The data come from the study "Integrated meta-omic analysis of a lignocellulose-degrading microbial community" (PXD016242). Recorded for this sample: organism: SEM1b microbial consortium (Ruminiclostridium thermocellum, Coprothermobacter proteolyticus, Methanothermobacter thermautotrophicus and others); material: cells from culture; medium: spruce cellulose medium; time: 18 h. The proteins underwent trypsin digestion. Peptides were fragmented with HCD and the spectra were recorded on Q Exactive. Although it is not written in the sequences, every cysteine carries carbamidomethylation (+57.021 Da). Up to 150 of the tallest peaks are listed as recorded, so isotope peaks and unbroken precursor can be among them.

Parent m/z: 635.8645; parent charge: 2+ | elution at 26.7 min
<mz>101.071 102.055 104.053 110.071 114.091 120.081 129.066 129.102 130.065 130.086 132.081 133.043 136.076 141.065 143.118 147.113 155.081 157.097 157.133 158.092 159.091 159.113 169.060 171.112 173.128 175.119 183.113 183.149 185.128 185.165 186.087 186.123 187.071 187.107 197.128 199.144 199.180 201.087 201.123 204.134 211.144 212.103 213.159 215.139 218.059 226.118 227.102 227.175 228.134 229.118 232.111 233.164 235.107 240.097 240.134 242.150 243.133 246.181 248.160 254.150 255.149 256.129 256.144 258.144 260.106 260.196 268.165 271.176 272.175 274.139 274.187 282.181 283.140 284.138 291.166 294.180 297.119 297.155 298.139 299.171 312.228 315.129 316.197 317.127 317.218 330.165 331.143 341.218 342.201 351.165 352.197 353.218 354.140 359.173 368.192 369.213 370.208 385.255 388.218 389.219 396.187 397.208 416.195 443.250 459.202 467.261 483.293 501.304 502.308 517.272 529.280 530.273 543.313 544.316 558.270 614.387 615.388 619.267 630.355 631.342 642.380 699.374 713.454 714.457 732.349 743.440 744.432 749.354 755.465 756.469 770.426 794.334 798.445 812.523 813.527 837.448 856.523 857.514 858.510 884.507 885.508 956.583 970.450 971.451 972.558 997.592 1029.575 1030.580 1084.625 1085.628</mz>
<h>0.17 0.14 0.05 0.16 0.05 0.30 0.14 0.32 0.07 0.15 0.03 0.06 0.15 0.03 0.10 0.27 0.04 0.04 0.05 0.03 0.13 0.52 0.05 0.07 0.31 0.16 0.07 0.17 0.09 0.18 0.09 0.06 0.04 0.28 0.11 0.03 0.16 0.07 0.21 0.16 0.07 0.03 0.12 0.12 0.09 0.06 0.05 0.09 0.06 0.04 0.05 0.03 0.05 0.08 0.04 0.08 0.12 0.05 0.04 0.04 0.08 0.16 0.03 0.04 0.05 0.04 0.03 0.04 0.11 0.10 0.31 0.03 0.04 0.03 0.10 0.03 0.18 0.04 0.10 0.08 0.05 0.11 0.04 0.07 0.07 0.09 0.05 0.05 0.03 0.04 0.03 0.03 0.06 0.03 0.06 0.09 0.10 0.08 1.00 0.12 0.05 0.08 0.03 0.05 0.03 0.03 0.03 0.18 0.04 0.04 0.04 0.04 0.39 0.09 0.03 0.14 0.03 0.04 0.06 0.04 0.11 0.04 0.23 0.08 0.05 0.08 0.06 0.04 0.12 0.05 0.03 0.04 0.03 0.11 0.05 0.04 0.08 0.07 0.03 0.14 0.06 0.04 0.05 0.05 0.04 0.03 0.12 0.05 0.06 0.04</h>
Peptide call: AGLGCVVLLPSGK (near certain)
Mods: only the fixed ones; Chemical formula: C56H99N15O16S; Mass error: +2.3 ppm; Explained intensity: 34%; Cleavages seen: 11 of 12; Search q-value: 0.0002; Neutral mass: 1269.714 Da; Residues the ladder does not order: A1-G2
Peaks accounted for: 101.071 is a2 | 129.066 is b2 | 129.102 is y1-H2O | 130.086 is y1-NH3 | 133.043 is immonium C(cam) | 147.113 is y1 | 186.123 is y2-H2O | 187.107 is y2-NH3 | 204.134 is y2 | 228.134 is int(GLG) | 242.150 is b3 | 271.176 is a4 | 274.139 is y3-NH3 | 291.166 is y3 | 299.171 is b4 | 312.228 is int(VVL) | 317.127 is int(GCV) | 331.143 is int(LGC) | 359.173 is int(CVV) | 370.208 is y4-H2O | 388.218 is y4 | 389.219 is y4 13C | 416.195 is int(GCVV) | 459.202 is b5 | 483.293 is y5-H2O | 501.304 is y5 | 502.308 is y5 13C | 530.273 is a6 | 558.270 is b6 | 614.387 is y6 | 615.388 is y6 13C | 713.454 is y7 | 714.457 is y7 13C | 770.426 is b8 | 812.523 is y8 | 813.527 is y8 13C | 972.558 is y9 | 1029.575 is y10 | 1030.580 is y10 13C